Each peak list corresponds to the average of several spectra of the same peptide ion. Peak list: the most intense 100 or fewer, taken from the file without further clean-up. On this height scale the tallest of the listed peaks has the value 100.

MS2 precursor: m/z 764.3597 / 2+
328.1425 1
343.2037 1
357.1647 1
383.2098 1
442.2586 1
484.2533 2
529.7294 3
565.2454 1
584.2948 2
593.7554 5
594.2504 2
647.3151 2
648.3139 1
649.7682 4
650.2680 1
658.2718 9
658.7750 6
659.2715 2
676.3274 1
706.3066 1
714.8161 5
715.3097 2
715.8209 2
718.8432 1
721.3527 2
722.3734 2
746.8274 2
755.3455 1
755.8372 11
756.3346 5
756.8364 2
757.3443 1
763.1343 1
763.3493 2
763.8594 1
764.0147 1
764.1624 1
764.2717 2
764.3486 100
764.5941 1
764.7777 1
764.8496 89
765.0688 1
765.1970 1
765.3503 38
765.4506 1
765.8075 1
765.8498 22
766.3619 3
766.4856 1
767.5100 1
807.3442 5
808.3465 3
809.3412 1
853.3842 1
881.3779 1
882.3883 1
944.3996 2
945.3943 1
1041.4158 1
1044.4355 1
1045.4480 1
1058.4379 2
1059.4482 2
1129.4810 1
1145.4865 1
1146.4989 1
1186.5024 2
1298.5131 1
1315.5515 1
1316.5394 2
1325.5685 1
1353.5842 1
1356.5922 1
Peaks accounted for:
ion	m/z
y3	383.2098
y4	484.2533
y8++	529.7294
y9++	565.2454
b6	584.2948
y10++	593.7554
y10++ isotope	594.2504
y5	647.3151
y5 isotope	648.3139
y11-NH3++	649.7682
y11-NH3++ isotope	650.2680
y11++	658.2718
y11++ isotope	658.7750
y11++ 2nd isotope	659.2715
y12-NH3++	706.3066
y12++	714.8161
y12++ isotope	715.3097
y12++ 2nd isotope	715.8209
b7	721.3527
precursor-H2O++	755.3455
precursor-NH3++	755.8372
precursor-NH3++ isotope	756.3346
precursor-NH3++ 2nd isotope	756.8364
precursor-NH3++ 3rd isotope	757.3443
precursor++	764.3486
precursor++ isotope	764.8496
precursor++ 2nd isotope	765.3503
precursor++ 3rd isotope	765.8498
y6	807.3442
y6 isotope	808.3465
y6 2nd isotope	809.3412
a8	853.3842
b8	881.3779
b8 isotope	882.3883
y7	944.3996
y7 isotope	945.3943
y8-NH3	1041.4158
b9	1044.4355
b9 isotope	1045.4480
y8	1058.4379
y8 isotope	1059.4482
y9	1129.4810
b10	1145.4865
b10 isotope	1146.4989
y10	1186.5024
y11-NH3	1298.5131
y11	1315.5515
y11 isotope	1316.5394
a12	1325.5685
b12	1353.5842
Match: VIEGANHC(cam)YTAHR (confident, 99%)
Modified residues: carbamidomethylation on C8; Formula: C64H98N22O20S; Calculated monoisotopic mass: 1526.7048 Da

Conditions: Sample origin: Zea mays. How were the ions fragmented? By CID.